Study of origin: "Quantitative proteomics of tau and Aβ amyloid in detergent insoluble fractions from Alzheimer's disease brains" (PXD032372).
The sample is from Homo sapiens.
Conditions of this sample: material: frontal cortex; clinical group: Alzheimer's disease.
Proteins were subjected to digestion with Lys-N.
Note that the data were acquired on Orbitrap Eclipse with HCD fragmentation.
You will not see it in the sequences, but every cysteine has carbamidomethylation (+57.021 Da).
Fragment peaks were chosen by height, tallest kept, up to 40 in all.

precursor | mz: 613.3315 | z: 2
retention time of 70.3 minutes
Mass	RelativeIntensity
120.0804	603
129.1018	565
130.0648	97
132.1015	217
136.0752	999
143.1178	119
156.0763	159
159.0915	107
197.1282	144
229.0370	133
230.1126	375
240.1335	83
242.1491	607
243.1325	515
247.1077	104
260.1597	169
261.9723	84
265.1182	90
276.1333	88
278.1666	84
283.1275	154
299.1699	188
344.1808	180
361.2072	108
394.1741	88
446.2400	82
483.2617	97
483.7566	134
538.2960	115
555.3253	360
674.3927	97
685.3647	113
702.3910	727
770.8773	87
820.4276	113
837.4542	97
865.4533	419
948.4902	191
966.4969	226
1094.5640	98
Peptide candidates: {"KQGIQFYTQL": "99%"}
Mods: none | Calculated monoisotopic mass: 1224.6503 Da | Mass error: -1.5 ppm | Matched intensity: 78% | Bond coverage: 5 of 9 | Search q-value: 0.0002 | Protein: Methylmalonate-semialdehyde/malonate-semialdehyde dehydrogenase [acylating], mitochondrial (ALDH6A1, Q02252) | Residues: 500-509 | Taxon: Homo sapiens | Order taken from the database: K1-Q5
Explained peaks: 120.0804 -> Imm-F, 132.1015 -> y1, 136.0752 -> Imm-Y, 230.1126 -> int TQ, 240.1335 -> b2-NH3, 242.1491 -> y2-H2O, 243.1325 -> y2-NH3, 247.1077 -> int YT-H2O, 260.1597 -> y2, 265.1182 -> int YT, 276.1333 -> int QF, 278.1666 -> b5++, 299.1699 -> int QGI, 344.1808 -> y3-NH3, 361.2072 -> y3, 446.2400 -> int GIQF, 483.7566 -> b8++, 538.2960 -> b5-NH3, 555.3253 -> b5, 674.3927 -> a6, 685.3647 -> b6-NH3, 702.3910 -> b6, 837.4542 -> a7, 865.4533 -> b7, 948.4902 -> b8-H2O, 966.4969 -> b8, 1094.5640 -> b9